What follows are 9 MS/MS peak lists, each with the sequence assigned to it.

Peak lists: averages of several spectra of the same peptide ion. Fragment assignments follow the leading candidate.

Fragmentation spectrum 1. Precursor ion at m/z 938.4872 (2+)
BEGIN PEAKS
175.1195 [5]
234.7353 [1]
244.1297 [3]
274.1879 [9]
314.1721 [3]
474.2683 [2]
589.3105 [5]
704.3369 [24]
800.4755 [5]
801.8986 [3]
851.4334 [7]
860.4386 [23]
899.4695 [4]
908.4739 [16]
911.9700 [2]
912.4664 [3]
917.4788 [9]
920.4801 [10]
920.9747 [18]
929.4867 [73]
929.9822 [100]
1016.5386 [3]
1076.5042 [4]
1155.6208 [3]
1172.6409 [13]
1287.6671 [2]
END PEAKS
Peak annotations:
  175.1195 y1
  274.1879 y2
  474.2683 y4
  800.4755 y7
  1172.6409 y11
  1287.6671 y12
  860.4386 y16^2
  589.3105 b5
  704.3369 b6
  1076.5042 b10
  801.8986 b15^2
  851.4334 b16^2
  1155.6208 y11-NH3
  929.9822 parent-NH3^2
  244.1297 internal GSV
Peptide candidates:
* RFGVEDGSVEGLRAEVR 99%

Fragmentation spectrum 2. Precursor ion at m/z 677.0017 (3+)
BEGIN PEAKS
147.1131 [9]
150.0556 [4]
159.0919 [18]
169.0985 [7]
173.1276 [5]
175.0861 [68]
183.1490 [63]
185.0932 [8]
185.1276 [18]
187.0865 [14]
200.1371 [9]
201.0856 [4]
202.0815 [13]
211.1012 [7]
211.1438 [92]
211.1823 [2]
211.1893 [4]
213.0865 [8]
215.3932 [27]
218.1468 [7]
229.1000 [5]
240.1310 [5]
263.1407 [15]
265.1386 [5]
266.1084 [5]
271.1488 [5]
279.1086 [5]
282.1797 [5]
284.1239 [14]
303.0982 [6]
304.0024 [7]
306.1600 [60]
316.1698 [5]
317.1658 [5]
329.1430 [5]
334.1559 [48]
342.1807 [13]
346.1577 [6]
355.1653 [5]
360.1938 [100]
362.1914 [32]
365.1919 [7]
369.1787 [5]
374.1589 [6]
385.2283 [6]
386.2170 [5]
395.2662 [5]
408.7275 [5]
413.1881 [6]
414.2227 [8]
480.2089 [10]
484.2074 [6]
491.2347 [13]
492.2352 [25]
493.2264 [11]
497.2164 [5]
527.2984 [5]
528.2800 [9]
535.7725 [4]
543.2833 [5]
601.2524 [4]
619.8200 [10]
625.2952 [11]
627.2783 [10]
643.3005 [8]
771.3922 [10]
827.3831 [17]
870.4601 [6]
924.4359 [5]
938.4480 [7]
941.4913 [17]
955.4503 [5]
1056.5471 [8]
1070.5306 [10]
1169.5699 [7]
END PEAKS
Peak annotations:
  147.1131 y1
  365.1919 y3
  480.2089 y4
  627.2783 y5
  827.3831 y7
  955.4503 y8
  1169.5699 y10
  202.0815 b2
  374.1589 b4
  938.4480 y8-NH3
  870.4601 y16-NH3^2
  601.2524 b7-H2O
  1056.5471 b11-H2O
Peptide candidates:
* SNATSASLQLTQSIFDMSK 90%

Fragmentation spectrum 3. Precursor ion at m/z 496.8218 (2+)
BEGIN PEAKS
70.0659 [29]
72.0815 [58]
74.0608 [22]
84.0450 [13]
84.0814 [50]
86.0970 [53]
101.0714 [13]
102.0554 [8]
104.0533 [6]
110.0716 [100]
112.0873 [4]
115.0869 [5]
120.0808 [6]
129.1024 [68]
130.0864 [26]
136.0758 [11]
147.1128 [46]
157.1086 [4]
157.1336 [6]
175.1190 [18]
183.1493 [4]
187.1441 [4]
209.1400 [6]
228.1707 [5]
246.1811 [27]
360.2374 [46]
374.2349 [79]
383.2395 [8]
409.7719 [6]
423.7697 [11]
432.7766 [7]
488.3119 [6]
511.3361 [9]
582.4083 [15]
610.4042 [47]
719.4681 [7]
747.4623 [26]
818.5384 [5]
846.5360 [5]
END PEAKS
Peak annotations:
  147.1128 y1
  246.1811 y2
  383.2395 y3
  511.3361 b4
  610.4042 b5
  747.4623 b6
  374.2349 b6^2
  846.5360 b7
  423.7697 b7^2
  129.1024 y1-H2O
  130.0864 y1-NH3
  228.1707 y2-H2O
  582.4083 a5
  719.4681 a6
  818.5384 a7
  488.3119 parent-NH3^2
  72.0815 Imm-V
  84.0450 Imm-Q-NH3
  84.0814 Imm-K-NH3
  86.0970 Imm-L/I
  101.0714 Imm-Q
  110.0716 Imm-H
  112.0873 Imm-R-NH3
Peptide candidates:
* RIIQVHVK 98%

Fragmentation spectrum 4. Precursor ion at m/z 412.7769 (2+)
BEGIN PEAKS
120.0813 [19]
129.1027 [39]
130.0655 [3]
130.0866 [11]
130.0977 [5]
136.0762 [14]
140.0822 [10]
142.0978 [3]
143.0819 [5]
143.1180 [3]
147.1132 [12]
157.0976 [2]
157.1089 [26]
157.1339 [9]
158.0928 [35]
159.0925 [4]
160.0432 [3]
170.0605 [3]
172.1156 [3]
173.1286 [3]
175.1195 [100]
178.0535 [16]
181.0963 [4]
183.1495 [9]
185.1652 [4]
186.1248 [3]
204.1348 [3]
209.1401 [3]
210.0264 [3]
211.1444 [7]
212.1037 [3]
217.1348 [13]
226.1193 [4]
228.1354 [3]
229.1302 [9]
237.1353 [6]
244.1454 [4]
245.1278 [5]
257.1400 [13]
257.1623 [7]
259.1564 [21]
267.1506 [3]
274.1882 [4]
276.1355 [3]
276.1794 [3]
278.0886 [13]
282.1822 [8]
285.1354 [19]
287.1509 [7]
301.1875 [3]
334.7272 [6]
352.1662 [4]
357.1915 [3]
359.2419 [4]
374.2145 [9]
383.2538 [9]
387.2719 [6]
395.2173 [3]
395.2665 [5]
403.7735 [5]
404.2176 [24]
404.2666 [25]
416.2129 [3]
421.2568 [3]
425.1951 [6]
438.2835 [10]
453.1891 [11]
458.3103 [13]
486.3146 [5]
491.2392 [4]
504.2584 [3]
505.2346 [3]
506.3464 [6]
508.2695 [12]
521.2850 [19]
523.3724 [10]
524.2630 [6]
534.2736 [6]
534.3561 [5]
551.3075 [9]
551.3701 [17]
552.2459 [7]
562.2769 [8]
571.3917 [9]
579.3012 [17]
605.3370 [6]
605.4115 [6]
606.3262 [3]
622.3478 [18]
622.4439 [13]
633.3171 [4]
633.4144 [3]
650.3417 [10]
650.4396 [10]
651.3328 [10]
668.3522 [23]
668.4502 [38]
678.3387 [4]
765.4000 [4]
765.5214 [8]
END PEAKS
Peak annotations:
  175.1195 y1
  274.1882 y2
  387.2719 y3
  458.3103 y4
  571.3917 y5
  668.4502 y6
  334.7272 y6^2
  438.2835 b4
  551.3701 b5
  650.4396 b6
  157.1089 y1-H2O
  158.0928 y1-NH3
  257.1623 y2-NH3
  237.1353 b2-NH3
  421.2568 b4-NH3
  633.4144 b6-NH3
  523.3724 a5
  622.4439 a6
  403.7735 parent-H2O^2
  404.2666 parent-NH3^2
  282.1822 internal PLA
  395.2665 internal PLAL
Peptide candidates:
* RPLALVR 99%

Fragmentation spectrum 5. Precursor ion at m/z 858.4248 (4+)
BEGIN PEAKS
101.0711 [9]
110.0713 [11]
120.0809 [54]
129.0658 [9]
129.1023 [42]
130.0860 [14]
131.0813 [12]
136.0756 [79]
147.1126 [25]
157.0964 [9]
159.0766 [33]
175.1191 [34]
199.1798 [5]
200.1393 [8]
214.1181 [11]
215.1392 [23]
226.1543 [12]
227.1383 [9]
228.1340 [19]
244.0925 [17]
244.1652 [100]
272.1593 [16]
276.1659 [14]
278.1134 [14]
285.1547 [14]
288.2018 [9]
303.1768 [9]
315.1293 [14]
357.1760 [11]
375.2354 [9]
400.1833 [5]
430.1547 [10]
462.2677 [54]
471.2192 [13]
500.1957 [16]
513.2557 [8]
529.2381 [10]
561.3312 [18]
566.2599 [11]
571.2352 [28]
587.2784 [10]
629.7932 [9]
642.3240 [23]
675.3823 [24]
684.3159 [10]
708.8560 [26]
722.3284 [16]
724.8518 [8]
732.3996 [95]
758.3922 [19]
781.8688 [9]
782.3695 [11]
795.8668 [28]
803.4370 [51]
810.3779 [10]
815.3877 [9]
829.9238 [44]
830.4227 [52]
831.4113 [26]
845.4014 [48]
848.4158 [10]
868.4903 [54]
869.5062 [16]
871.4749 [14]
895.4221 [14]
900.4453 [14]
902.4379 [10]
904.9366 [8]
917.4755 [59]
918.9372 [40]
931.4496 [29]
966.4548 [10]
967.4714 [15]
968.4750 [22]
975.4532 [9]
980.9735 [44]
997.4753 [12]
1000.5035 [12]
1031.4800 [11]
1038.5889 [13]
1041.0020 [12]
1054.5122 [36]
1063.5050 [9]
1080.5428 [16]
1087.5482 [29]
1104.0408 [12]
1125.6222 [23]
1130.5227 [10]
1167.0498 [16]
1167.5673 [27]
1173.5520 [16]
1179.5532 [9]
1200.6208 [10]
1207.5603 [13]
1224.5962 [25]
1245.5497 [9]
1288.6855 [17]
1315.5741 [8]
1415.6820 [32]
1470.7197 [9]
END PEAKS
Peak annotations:
  175.1191 y1
  276.1659 y2
  375.2354 y3
  462.2677 y4
  561.3312 y5
  675.3823 y6
  732.3996 y7
  803.4370 y8
  917.4755 y9
  1080.5428 y10
  1167.5673 y11
  1224.5962 y12
  1470.7197 y14
  159.0766 b2
  272.1593 b3
  513.2557 b6
  848.4158 b9
  931.4496 b18^2
  980.9735 b19^2
  1054.5122 b20^2
  1104.0408 b21^2
  900.4453 b26^3
  1063.5050 y10-NH3
  1207.5603 y12-NH3
  830.4227 b9-H2O
  1167.0498 b23-H2O^2
  131.0813 a2
  244.1652 a3
  129.0658 internal AG
  129.1023 internal VG-CO
  157.0964 internal VG
  214.1181 internal NV
  278.1134 internal YN
  101.0711 Imm-Q
  110.0713 Imm-H
  120.0809 Imm-F
  136.0756 Imm-Y
Peptide candidates:
* SALPGSPTHISTDHQGQFVFVGSYNAGNVSVTR 99%

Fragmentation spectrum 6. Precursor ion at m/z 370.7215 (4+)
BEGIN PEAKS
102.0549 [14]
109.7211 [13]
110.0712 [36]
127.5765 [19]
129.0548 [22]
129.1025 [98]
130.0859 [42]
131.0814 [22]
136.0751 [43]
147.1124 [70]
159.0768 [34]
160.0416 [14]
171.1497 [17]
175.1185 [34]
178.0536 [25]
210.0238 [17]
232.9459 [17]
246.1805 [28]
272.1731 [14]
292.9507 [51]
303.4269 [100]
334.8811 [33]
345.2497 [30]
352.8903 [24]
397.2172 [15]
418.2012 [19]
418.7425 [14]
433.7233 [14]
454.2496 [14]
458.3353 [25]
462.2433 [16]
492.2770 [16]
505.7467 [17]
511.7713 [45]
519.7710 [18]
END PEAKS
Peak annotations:
  147.1124 y1
  246.1805 y2
  345.2497 y3
  458.3353 y4
  159.0768 b2
  511.7713 b10^2
  129.1025 y1-H2O
  130.0859 y1-NH3
  418.2012 b8-NH3^2
  131.0814 a2
  110.0712 Imm-H
Peptide candidates:
* SAAKNHKDVAIVVK 90%

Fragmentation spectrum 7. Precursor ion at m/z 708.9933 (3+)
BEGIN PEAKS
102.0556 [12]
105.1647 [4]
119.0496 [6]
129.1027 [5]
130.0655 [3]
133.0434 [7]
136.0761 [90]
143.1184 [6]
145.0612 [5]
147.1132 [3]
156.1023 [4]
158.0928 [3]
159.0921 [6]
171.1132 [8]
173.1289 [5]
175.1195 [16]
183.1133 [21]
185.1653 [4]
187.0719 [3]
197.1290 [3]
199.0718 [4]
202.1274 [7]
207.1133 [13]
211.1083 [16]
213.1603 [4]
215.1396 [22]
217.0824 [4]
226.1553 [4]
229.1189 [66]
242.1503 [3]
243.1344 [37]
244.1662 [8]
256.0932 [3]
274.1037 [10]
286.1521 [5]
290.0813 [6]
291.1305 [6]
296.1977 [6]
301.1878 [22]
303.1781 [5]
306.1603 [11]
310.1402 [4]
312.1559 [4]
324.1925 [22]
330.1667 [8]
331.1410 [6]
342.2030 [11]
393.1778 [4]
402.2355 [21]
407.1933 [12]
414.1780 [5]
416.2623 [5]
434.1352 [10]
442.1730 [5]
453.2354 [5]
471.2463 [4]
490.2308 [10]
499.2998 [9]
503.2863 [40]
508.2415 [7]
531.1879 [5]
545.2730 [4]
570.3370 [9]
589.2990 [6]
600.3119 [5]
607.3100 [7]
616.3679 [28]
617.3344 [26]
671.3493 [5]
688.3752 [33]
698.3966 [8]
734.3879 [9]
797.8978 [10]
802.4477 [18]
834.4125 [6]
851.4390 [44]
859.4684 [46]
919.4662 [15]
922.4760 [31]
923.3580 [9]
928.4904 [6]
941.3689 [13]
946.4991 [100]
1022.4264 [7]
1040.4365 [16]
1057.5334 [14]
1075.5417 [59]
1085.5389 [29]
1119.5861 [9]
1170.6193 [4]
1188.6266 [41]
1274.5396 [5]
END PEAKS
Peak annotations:
  175.1195 y1
  303.1781 y2
  416.2623 y3
  617.3344 y5
  688.3752 y6
  851.4390 y7
  922.4760 y8
  1085.5389 y9
  797.8978 y14^2
  145.0612 b2
  274.1037 b3
  434.1352 b4
  531.1879 b5
  941.3689 b9
  1040.4365 b10
  1274.5396 b12
  158.0928 y1-NH3
  286.1521 y2-NH3
  600.3119 y5-NH3
  671.3493 y6-NH3
  834.4125 y7-NH3
  256.0932 b3-H2O
  923.3580 b9-H2O
  1022.4264 b10-H2O
  310.1402 internal PPD
  407.1933 internal PPPD
  508.2415 internal PPPDT
  607.3100 internal PPPDTV
  102.0556 Imm-E
  133.0434 Imm-C(cam)
  136.0761 Imm-Y
Peptide candidates:
* SGEC[Carbamidomethyl]PPPDTVYAYANSLQR 99%

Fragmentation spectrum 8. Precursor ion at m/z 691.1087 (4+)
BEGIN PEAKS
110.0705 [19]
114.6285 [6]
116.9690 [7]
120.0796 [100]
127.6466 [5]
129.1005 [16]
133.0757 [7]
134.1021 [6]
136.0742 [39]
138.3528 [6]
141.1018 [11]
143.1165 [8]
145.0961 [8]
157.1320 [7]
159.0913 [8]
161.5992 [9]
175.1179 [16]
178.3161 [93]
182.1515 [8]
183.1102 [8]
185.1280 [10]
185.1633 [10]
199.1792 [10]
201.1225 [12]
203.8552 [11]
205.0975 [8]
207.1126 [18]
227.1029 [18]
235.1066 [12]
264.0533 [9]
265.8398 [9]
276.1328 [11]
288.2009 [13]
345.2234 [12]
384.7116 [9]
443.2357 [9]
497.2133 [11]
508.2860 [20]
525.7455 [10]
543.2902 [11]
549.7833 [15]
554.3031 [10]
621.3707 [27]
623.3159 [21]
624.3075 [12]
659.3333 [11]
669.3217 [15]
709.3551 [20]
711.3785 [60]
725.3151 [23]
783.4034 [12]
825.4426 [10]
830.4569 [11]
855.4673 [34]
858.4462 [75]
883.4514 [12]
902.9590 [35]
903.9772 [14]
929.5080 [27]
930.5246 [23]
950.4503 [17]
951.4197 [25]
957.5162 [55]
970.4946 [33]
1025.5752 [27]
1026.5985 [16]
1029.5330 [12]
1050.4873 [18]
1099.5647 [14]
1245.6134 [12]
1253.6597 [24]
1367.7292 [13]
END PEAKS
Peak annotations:
  175.1179 y1
  345.2234 y3
  508.2860 y4
  621.3707 y5
  855.4673 y7
  1025.5752 y9
  1253.6597 y11
  1367.7292 y12
  902.9590 y17^2
  543.2902 b5
  711.3785 b7
  858.4462 b8
  957.5162 b9
  623.3159 b6-NH3
  554.3031 b11-H2O^2
  830.4569 a8
  929.5080 a9
  157.1320 internal AI-CO
  183.1102 internal SL-H2O
  185.1280 internal AI
  201.1225 internal SL
  207.1126 internal YA-CO
  235.1066 internal YA
  120.0796 Imm-F
  136.0742 Imm-Y
  930.5246 a9 iso1
Peptide candidates:
* RGESLPAFVPAGPDNPMGLYAIYIGR 90%

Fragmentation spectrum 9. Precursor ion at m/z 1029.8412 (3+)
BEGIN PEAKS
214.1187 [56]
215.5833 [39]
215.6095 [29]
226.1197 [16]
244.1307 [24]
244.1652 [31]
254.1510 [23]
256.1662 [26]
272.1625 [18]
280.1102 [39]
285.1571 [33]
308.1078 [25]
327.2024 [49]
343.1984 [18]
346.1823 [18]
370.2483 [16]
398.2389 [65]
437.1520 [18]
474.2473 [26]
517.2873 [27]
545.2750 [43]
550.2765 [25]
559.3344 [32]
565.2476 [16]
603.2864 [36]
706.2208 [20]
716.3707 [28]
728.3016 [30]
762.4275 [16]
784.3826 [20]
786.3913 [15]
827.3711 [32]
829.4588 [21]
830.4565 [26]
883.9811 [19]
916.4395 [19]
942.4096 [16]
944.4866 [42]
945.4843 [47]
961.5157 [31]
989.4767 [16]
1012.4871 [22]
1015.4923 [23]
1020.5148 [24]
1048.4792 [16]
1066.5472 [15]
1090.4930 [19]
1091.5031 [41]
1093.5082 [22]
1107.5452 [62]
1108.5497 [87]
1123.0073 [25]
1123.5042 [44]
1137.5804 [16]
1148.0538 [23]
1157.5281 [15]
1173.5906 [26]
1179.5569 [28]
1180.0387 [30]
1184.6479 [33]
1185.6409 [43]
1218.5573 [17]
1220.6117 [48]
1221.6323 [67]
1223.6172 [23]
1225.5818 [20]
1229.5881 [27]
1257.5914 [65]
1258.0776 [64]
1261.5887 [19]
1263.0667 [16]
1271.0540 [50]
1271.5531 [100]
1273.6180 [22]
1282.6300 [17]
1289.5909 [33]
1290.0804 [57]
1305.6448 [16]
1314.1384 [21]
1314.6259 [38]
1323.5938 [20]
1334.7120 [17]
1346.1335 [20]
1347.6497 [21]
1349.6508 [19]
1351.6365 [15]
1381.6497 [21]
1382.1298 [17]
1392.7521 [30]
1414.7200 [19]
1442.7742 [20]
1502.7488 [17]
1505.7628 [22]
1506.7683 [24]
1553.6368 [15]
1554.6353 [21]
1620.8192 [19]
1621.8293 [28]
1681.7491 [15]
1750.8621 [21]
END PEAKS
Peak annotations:
  346.1823 y3
  474.2473 y4
  603.2864 y5
  716.3707 y6
  829.4588 y7
  944.4866 y8
  1107.5452 y9
  1220.6117 y10
  1505.7628 y13
  1620.8192 y14
  1090.4930 y9-NH3
  545.2750 y9-H2O^2
  1173.5906 b11-H2O
  945.4843 y8 iso1
  1221.6323 y10 iso1
  1506.7683 y13 iso1
  1621.8293 y14 iso1
Peptide candidates:
* SFGGQIITVKC[Carbamidomethyl]FEDN[Deamidated]GLLYDLLEQNGR 90%

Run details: Sample: Escherichia coli. The experiment used HCD for fragmentation.